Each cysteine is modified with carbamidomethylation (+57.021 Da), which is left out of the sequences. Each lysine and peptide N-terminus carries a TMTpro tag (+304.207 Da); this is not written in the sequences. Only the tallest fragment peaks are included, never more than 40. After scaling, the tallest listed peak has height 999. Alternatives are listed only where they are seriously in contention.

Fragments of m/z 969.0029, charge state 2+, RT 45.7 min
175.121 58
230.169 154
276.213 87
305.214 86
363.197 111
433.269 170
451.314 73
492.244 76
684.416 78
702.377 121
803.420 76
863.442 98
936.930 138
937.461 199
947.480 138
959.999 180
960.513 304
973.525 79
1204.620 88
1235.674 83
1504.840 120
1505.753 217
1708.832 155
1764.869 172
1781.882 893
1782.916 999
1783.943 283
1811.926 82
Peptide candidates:
  QTAEETGLTPLETSR - 99%
Elemental formula: C75[13C]7H138N20[15N]2O31
Precursor mass error: -8.3 ppm
Explained intensity: 28%
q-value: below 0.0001
Protein match: Cell division cycle protein 16 homolog (CDC16, Q13042)
Location: 573-587
Species: Homo sapiens
Measured neutral mass: 1935.991 Da
Peak assignments: 175.121 = y1+ +R | 363.197 = y3+ +TS | 492.244 = y4+ +E | 702.377 = y6+ +PL | 803.420 = y7+ +T | 973.525 = y9+ +GL | 433.269 = b1+ +Q | 863.442 = b5+ | 947.480 = b6-NH3+ | 959.999 = prec-H2O++ | 960.513 = prec-NH3++ | 305.214 = tag ion

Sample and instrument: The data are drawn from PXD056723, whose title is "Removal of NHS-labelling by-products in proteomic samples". Species in the dataset: Homo sapiens and Bos taurus. The study develops a post-labelling treatment to reverse over-labelling of serine, threonine and tyrosine residues by NHS-ester isobaric (TMT) reagents, aiming to improve identification and quantitation. A BSA/casein digest was treated with methanol, ammonium hydroxide, hydroxylamine or methylamine, and TMTpro-labelled Expi293 human cell peptides were quenched with Tris, hydroxylamine or methylamine, then pooled and phospho-enriched to test compatibility with phosphopeptides. The protease used was trypsin. Precursors were fragmented using HCD; instrument: Orbitrap Ascend.